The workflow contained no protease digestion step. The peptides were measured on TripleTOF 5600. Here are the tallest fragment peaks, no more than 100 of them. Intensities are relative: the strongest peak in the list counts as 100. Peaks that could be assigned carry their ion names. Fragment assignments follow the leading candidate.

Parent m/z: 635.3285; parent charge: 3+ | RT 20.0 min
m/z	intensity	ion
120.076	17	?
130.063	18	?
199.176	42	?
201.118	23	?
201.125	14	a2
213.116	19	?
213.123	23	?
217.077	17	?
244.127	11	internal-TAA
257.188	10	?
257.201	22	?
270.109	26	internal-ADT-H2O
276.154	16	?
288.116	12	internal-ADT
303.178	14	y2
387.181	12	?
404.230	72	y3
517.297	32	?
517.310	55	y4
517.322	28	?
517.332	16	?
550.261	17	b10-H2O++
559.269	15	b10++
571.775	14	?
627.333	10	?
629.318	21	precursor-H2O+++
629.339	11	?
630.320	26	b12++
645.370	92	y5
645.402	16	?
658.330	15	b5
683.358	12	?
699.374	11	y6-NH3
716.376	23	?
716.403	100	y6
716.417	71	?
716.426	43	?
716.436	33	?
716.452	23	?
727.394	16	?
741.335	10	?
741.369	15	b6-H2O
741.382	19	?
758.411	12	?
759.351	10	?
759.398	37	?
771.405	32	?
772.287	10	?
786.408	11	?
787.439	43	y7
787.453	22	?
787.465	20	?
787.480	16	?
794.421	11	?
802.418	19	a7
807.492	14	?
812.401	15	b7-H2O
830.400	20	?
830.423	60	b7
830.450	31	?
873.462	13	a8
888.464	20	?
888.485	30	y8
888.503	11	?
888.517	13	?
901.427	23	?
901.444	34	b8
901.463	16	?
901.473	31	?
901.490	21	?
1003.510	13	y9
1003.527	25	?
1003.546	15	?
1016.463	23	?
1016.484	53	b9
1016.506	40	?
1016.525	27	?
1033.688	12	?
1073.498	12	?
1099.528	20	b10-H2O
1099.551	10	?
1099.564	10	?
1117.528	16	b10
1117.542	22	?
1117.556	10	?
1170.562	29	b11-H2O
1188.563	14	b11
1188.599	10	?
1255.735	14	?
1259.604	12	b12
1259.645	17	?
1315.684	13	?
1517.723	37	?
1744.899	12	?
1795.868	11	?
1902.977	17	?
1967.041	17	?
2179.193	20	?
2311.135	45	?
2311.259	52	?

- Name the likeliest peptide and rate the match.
  * DLRSWTAADTAAQITQR	99%

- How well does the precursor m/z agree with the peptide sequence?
  The calculated value is m/z 635.3255, and the resulting error is +4.7 ppm.

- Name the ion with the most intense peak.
  Peak at m/z 716.403, assigned y6: the last 6 residues (AQITQR), charge 1+.